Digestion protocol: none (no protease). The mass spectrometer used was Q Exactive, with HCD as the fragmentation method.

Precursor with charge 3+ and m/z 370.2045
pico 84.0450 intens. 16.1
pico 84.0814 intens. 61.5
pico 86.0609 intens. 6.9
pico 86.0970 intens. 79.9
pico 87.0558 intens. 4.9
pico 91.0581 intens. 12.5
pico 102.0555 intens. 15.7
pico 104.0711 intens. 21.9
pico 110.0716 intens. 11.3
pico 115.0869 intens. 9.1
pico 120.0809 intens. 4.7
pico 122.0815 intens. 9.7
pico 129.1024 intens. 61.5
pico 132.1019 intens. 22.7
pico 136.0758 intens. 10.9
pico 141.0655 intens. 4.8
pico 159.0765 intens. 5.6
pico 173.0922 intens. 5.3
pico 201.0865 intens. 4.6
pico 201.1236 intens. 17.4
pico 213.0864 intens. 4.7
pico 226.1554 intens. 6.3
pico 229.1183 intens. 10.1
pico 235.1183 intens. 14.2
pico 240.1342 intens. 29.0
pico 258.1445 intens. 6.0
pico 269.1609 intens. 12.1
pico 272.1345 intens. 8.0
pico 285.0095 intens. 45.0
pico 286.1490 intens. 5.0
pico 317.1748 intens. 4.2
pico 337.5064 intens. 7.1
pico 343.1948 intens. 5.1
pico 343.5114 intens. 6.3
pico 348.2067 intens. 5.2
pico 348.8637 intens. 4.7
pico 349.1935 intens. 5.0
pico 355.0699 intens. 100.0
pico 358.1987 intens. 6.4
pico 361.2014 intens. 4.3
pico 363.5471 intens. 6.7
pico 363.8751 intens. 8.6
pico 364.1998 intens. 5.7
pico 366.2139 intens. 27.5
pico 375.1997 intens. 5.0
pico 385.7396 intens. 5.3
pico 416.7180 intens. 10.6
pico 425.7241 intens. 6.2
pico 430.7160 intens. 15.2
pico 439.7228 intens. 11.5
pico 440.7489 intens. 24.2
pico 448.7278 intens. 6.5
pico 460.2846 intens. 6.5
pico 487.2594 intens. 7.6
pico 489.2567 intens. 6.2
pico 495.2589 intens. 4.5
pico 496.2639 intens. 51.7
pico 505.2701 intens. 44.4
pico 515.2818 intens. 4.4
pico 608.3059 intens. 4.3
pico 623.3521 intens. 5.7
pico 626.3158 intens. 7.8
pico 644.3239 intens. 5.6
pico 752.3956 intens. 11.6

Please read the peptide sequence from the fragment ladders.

Neutral mass 1107.592 Da (precursor m/z 370.2045, 3+).

We read the y series from the C-terminus, starting from water plus a proton (19.018):
y1 132.1019: +113.0841 = L/I
y2 269.1609: +137.0590 = H
y3 366.2139: +97.0530 = P
y4 495.2589: +129.0450 = E
y5 623.3521: +128.0932 = K
y6 752.3956: +129.0435 = E
The whole peptide (MH+) lies 356.20 above the last y ion, matching a stretch that the mass alone does not identify

These singly charged ions give only part of the sequence: <356.20>EKEPHL. Leu and Ile weigh the same, so both are written L.

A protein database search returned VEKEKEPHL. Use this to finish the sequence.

356.20: VEK, 356.206 by calculation
Whole peptide: calculated 1107.592 Da, measured 1107.592.

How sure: 99%
Fragment ions:
y1	132.10
y2	269.16
y3	366.21
y4	495.26
y5	623.35
y6	752.40
y7 2+	440.75
y8 2+	505.27
b2	229.12
b8 2+	489.26
y8-H2O 2+	496.26
b4-NH3 2+	235.12
a2	201.12
precursor-H2O 3+	364.20
int(EKEK)	515.28
Imm-E-H2O	84.05
Imm-K-NH3	84.08
Imm-L/I	86.10
Imm-E	102.06
Imm-H	110.07